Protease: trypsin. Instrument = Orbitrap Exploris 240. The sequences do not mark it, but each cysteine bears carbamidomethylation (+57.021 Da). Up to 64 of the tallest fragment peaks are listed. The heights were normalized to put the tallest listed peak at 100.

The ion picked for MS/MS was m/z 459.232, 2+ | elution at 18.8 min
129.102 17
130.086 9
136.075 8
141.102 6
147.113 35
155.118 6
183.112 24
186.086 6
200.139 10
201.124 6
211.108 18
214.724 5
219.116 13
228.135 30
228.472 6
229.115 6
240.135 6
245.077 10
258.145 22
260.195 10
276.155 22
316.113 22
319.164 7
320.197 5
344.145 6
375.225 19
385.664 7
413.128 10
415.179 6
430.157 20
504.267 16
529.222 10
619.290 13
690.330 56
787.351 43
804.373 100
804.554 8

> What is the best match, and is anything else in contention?
INADEVEK (near certain)

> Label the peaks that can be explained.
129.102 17 y1-H2O+
130.086 9 y1-NH3+
136.075 8 ?
141.102 6 ?
147.113 35 y1+
155.118 6 ?
183.112 24 ?
186.086 6 int NA
200.139 10 a2+
201.124 6 ?
211.108 18 b2-NH3+
214.724 5 ?
219.116 13 ?
228.135 30 b2+
228.472 6 ?
229.115 6 ?
240.135 6 ?
245.077 10 int DE
258.145 22 y2-H2O+
260.195 10 ?
276.155 22 y2+
316.113 22 int ADE
319.164 7 ?
320.197 5 ?
344.145 6 int DEV
375.225 19 y3+
385.664 7 ?
413.128 10 ?
415.179 6 int ADEV
430.157 20 int NADE
504.267 16 y4+
529.222 10 ?
619.290 13 y5+
690.330 56 y6+
787.351 43 y7-NH3+
804.373 100 y7+
804.554 8 ?

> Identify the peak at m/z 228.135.
m/z 228.135 corresponds to b2+, i.e. the first 2 residues (IN), charge 1+.